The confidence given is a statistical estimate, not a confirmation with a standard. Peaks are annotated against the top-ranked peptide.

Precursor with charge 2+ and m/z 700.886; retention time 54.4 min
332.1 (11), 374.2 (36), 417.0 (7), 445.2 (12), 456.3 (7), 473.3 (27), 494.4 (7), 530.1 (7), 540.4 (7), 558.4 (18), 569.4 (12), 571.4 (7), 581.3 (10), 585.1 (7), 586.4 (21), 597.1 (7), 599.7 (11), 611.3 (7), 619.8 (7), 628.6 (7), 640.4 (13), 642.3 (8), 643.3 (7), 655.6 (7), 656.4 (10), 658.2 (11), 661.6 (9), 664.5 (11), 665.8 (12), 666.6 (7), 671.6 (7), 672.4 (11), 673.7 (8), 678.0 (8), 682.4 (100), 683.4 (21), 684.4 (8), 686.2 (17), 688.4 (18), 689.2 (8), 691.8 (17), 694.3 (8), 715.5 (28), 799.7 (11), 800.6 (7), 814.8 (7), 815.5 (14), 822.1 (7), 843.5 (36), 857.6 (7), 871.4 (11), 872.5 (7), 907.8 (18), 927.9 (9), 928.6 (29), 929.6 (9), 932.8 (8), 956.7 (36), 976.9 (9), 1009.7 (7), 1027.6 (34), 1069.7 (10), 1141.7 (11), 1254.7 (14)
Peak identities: 332.1 (b3), 374.2 (y3), 445.2 (b4), 456.3 (y4-NH3), 473.3 (y4), 540.4 (b5-H2O), 558.4 (b5), 569.4 (y5-NH3), 586.4 (y5), 686.2 (b6), 691.8 (prec-H2O++), 715.5 (y6), 815.5 (b7), 843.5 (y7), 928.6 (b8), 929.6 (b8 M+1), 956.7 (y8), 1009.7 (b9-H2O), 1027.6 (b9), 1069.7 (y9), 1141.7 (b10), 1254.7 (b11)
Potential peptides:
  SDEILQELVNLK: very high
Modified residues: none
Theoretical neutral mass: 1399.7559 Da
Share of listed intensity explained: 46%
Cleavages seen: 9 of 11
From protein: Flagellar basal-body rod protein FlgG (flgG, P23446)
Residues: 252-263
Protein's organism: Bacillus subtilis
Neutral mass: 1399.757 Da

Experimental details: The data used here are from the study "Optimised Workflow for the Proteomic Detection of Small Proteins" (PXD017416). Organism: Bacillus subtilis subsp. subtilis str. 168. Proteolytic enzyme: trypsin. Fragmentation mode: CID. Low-resolution MS/MS; allow 0.5 m/z on fragment masses.